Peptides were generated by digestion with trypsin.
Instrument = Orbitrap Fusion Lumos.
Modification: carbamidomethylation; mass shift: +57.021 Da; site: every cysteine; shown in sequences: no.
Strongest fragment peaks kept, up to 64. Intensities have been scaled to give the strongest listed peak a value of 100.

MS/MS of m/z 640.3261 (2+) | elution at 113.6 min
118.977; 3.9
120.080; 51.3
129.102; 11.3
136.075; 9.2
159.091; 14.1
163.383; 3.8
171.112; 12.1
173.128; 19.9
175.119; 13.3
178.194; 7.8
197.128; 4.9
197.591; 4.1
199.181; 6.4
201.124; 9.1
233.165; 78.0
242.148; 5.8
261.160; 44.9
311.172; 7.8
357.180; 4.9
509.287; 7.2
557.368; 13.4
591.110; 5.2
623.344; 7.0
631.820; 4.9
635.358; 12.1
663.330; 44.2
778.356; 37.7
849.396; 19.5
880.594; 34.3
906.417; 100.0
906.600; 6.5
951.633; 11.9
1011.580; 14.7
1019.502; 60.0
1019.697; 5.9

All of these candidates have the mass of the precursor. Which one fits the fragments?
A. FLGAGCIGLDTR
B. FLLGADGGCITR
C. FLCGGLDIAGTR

Choice B, FLLGADGGCITR. In terms of matched b and y ions, the counts are 3 for A, 7 for B and 3 for C.

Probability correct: 99%
Ion assignments: y1 = 175.119, y6 = 663.330, y7 = 778.356, y8 = 849.396, y9 = 906.417, y10 = 1019.502, b2 = 261.160, a2 = 233.165, precursor-NH3++ = 631.820, int LG = 171.112, int LGAD = 357.180, imm(F) = 120.080